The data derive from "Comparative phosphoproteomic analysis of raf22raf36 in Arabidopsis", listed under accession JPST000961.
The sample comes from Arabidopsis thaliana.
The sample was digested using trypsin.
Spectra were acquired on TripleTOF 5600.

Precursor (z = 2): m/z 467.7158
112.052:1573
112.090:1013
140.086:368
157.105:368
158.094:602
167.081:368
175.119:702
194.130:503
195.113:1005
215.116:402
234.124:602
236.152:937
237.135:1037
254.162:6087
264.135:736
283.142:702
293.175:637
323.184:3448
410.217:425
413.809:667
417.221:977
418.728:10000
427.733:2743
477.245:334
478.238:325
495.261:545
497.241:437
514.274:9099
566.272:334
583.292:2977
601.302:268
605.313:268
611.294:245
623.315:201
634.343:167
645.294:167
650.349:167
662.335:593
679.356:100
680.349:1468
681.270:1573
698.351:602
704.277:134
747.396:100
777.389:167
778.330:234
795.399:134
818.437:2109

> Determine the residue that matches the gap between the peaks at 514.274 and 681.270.
The observed gap, 166.996, agrees with the residue mass of serine (S) with phosphorylation, 166.998.

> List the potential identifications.
- RPS[Phospho]PGQGR - 99%

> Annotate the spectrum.
158.094 → y1-NH3
175.119 → y1
215.116 → y2-NH3
236.152 → b2-H2O
237.135 → b2-NH3
254.162 → b2
283.142 → internal PGQ
323.184 → b3-H3PO4
417.221 → y4
418.728 → precursor-H3PO4++
497.241 → y5-NH3
514.274 → y5
583.292 → y6-H3PO4
605.313 → b6-H3PO4
662.335 → b7-H3PO4
680.349 → y7-H3PO4
681.270 → y6
778.330 → y7

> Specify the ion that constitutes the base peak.
Ion precursor-H3PO4++ is the peak at m/z 418.728: the whole peptide after loss of phosphoric acid.

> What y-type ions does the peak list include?
y1, y4, y5, y6 and y7.

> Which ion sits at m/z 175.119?
The identity of the m/z 175.119 peak is y1: the last residue (R), charge 1+.

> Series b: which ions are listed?
b2.